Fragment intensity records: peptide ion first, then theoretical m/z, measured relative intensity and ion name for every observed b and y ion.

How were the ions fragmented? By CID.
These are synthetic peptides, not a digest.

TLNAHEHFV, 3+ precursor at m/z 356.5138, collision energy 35
427.201, 999 (y7²⁺);
483.743, 490 (y8²⁺);
215.139, 100 (b2);
475.728, 80 (b8²⁺);
402.214, 70 (y3);
334.661, 50 (y5²⁺);
265.155, 30 (y2);
370.180, 20 (y6²⁺);
118.086, 10 (y1);
531.256, 10 (y4)

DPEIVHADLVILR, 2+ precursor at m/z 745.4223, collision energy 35
687.909, 999 (y12²⁺);
936.562, 300 (y8);
1035.631, 230 (y9);
799.504, 140 (y7);
574.861, 120 (y10²⁺);
728.466, 120 (y6);
342.130, 90 (b3);
554.282, 70 (b5);
613.440, 70 (y5);
639.382, 70 (y11²⁺);
691.341, 70 (b6);
762.378, 70 (b7);
455.214, 60 (b4);
877.405, 50 (b8);
468.785, 40 (y8²⁺);
1148.715, 40 (y10);
500.355, 30 (y4);
518.319, 30 (y9²⁺);
1089.557, 30 (b10);
401.287, 20 (y3);
439.206, 20 (b8²⁺);
601.824, 20 (b11²⁺);
288.203, 10 (y2);
990.489, 10 (b9);
1202.642, 10 (b11);
1315.726, 10 (b12)

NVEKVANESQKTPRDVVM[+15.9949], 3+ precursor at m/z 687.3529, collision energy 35
948.003, 999 (b17²⁺);
795.401, 689 (y14²⁺);
732.371, 480 (y6);
923.970, 450 (y16²⁺);
745.867, 440 (y13²⁺);
859.449, 440 (y15²⁺);
833.419, 370 (y7);
664.844, 250 (b12²⁺);
588.806, 240 (y10²⁺);
848.934, 220 (b15²⁺);
898.469, 200 (b16²⁺);
570.325, 140 (b5);
961.514, 140 (y8);
884.447, 120 (b8);
641.362, 90 (b6);
710.348, 90 (y12²⁺);
1099.538, 90 (b10);
343.161, 70 (b3);
481.260, 70 (y8²⁺);
471.256, 60 (b4);
653.327, 60 (y11²⁺);
614.320, 40 (b11²⁺);
713.370, 40 (b13²⁺);
971.479, 40 (b9);
1227.633, 40 (b11);
214.119, 30 (b2);
265.122, 30 (y2);
364.190, 30 (y3);
755.405, 30 (b7);
791.421, 30 (b14²⁺);
417.213, 20 (y7²⁺);
442.727, 20 (b8²⁺);
486.243, 20 (b9²⁺);
973.504, 20 (y17²⁺);
1089.572, 20 (y9);
545.290, 10 (y9²⁺);
1176.604, 10 (y10)

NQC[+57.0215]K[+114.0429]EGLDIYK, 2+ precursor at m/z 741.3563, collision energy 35
684.335, 999 (y10²⁺);
708.393, 440 (y6);
620.306, 330 (y9²⁺);
1239.604, 330 (y9);
538.287, 310 (y4);
837.435, 290 (y7);
310.176, 210 (y2);
423.260, 190 (y3);
1079.573, 170 (y8);
1172.536, 160 (b9);
944.425, 130 (b7);
774.320, 110 (b5);
1059.452, 110 (b8);
1335.600, 110 (b10);
243.109, 90 (b2);
403.139, 90 (b3);
645.277, 90 (b4);
651.371, 60 (y5);
668.304, 50 (b10²⁺);
530.230, 30 (b8²⁺);
586.772, 30 (b9²⁺);
326.189, 20 (y5²⁺);
416.174, 20 (b6²⁺);
540.290, 20 (y8²⁺);
831.341, 20 (b6)

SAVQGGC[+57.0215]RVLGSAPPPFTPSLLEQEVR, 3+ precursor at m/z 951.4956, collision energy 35
805.433, 999 (y14²⁺);
1243.621, 380 (b13);
840.951, 50 (y15²⁺);
891.951, 50 (b18²⁺);
1070.584, 50 (y9);
1609.858, 50 (y14);
670.841, 30 (b14²⁺);
756.906, 30 (y13²⁺);
912.978, 30 (y17²⁺);
1512.806, 30 (y13);
622.314, 20 (b13²⁺);
1028.531, 20 (b10);
1172.584, 20 (b12);
884.467, 10 (y16²⁺);
1171.632, 10 (y10);
1340.674, 10 (b14)

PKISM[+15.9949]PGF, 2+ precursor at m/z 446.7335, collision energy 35
320.160, 999 (y3);
573.307, 719 (b5);
364.194, 290 (b7²⁺);
226.155, 150 (b2);
667.312, 120 (y6);
727.381, 120 (b7);
339.239, 110 (b3);
426.271, 110 (b4);
467.196, 110 (y4);
166.086, 90 (y1);
795.407, 50 (y7);
223.108, 30 (y2);
554.228, 30 (y5);
335.683, 10 (b6²⁺);
398.207, 10 (y7²⁺);
670.359, 10 (b6)

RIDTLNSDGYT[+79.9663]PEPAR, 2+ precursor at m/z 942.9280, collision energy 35
569.304, 999 (y5);
915.453, 719 (b8);
970.403, 320 (y8);
343.209, 200 (y3);
385.219, 160 (b3);
800.426, 80 (b7);
1542.647, 70 (b13);
913.382, 60 (y7);
713.394, 50 (b6);
750.318, 50 (y6);
1135.538, 50 (b10);
1500.637, 50 (y13);
458.230, 40 (b8²⁺);
599.351, 40 (b5);
1316.552, 40 (b11);
486.267, 30 (b4);
855.872, 30 (b15²⁺);
1710.737, 30 (b15);
472.251, 20 (y4);
568.273, 20 (b10²⁺);
586.735, 20 (y10²⁺);
700.298, 20 (y12²⁺);
771.827, 20 (b13²⁺);
808.335, 20 (y14²⁺);
820.354, 20 (b14²⁺);
1085.430, 20 (y9);
1399.589, 20 (y12);
485.705, 10 (y8²⁺);
707.306, 10 (b12²⁺);
864.877, 10 (y15²⁺);
972.474, 10 (b9);
1172.462, 10 (y10);
1286.505, 10 (y11)

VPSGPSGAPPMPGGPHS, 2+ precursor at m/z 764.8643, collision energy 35
876.403, 999 (y9);
551.257, 360 (y6);
653.325, 300 (b8);
712.343, 290 (b16²⁺);
978.471, 260 (b11);
715.330, 170 (y16²⁺);
623.288, 100 (y14²⁺);
1004.462, 80 (y11);
779.350, 60 (y8);
1332.600, 60 (y15);
438.705, 50 (y9²⁺);
947.440, 50 (y10);
1188.547, 50 (y13);
1189.567, 50 (b14);
682.298, 30 (y7);
1245.568, 30 (y14);
397.183, 20 (y4);
454.204, 20 (y5);
582.288, 20 (b7);
594.777, 20 (y13²⁺);
1091.494, 20 (y12);
1132.546, 20 (b13);
1286.620, 20 (b15);
243.109, 10 (y2);
340.162, 10 (y3);
341.182, 10 (b4);
525.267, 10 (b6);
666.804, 10 (y15²⁺)

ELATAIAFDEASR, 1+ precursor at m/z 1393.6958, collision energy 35
462.231, 999 (y4);
1264.653, 969 (y12);
979.484, 210 (y9);
1151.569, 190 (y11);
795.363, 160 (y7);
1080.532, 150 (y10);
908.447, 130 (y8);
577.258, 120 (y5);
724.326, 80 (y6);
486.256, 40 (b5);
599.340, 30 (b6);
670.377, 30 (b7);
817.445, 30 (b8);
932.472, 30 (b9);
1061.515, 20 (b10);
1132.552, 20 (b11);
1219.584, 10 (b12)